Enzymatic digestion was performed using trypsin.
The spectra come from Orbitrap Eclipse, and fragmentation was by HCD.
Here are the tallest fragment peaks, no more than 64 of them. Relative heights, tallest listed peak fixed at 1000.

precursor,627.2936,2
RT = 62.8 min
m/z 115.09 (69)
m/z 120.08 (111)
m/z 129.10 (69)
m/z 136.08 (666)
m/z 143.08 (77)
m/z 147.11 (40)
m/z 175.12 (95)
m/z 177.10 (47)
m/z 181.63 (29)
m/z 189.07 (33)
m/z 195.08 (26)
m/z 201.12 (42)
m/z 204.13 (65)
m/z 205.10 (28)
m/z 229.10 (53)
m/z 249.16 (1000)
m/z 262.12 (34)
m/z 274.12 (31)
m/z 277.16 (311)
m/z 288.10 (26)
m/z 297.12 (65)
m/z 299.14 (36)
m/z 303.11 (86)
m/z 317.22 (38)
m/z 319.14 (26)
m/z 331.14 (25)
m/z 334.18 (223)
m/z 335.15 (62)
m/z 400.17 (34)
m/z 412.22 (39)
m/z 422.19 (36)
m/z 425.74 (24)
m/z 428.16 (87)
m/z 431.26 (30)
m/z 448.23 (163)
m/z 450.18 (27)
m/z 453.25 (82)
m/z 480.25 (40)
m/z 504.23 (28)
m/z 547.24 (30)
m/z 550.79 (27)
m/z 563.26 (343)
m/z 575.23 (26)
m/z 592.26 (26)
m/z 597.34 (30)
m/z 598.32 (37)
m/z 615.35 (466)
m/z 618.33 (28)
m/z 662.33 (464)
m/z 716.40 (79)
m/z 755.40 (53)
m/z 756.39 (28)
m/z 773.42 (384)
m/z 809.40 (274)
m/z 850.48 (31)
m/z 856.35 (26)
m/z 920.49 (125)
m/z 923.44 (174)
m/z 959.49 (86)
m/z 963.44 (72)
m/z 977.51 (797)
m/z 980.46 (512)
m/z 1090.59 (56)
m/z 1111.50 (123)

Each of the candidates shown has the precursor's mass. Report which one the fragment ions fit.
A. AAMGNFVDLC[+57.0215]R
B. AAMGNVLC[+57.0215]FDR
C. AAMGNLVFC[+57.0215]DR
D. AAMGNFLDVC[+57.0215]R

AAMGNFVDLC[+57.0215]R (A).

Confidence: almost certain, 99%
Matched peaks:
* 980.46 = y8
* 662.33 = y5
* 563.26 = y4
* 809.40 = y6
* 923.44 = y7
* 448.23 = y3
* 1111.50 = y9
* 120.08 = immonium F
* 175.12 = y1
* 428.16 = b5-NH3
* 303.11 = internal MGN
* 143.08 = b2
* 963.44 = y8-NH3
* 115.09 = a2
* 335.15 = y2
* 274.12 = b3
* 450.18 = internal MGNF
* 575.23 = b6-NH3
* 319.14 = internal GNF
* 592.26 = b6
* 331.14 = b4
Further peaks fit a co-eluting peptide: YLGFGTPSNLGK [z=2] - y1 147.11, y2 204.13, b2 277.16, y3 317.22, b3 334.18, y4 431.26, y6 615.35, y7 716.40, y8 773.42, y9 920.49, y10 977.51, y11 1090.59